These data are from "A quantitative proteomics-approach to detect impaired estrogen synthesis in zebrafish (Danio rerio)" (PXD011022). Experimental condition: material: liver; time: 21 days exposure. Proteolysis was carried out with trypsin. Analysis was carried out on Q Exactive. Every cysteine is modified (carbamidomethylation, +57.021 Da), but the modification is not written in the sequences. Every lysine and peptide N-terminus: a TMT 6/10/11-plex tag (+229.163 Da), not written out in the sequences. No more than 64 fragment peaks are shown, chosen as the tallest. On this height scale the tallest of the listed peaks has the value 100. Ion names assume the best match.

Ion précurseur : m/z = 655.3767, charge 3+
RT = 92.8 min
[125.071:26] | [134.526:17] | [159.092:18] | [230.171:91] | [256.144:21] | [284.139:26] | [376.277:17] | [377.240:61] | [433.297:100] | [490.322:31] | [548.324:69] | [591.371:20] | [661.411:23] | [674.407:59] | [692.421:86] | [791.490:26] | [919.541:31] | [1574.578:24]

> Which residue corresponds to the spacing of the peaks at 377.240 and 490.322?
The difference is 113.082, which corresponds to leucine or isoleucine (L/I), residue mass 113.084.

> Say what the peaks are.
376.277,y1 +K
433.297,y2 +G
548.324,y3 +D
661.411,y4 +L
377.240,b1 +F
490.322,b2 +I
591.371,b3 +T
692.421,b4 +T
791.490,b5 +V
919.541,b6 +Q
674.407,b4-18
256.144,PW-28 internal
284.139,PW internal
159.092,imm(W)
230.171,intact tag

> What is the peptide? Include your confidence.
FITTVQTPWLDGK (confidence 0.99)

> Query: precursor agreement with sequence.
The theoretical value, m/z 655.3801, yields a relative error of -5.2 ppm.

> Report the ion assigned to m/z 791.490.
mz=791.490; ion=b5; description=the first 5 residues (FITTV), charge 1+

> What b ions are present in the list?
b1, b2, b3, b4, b5 and b6.

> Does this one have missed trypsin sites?
Missed cleavages: none.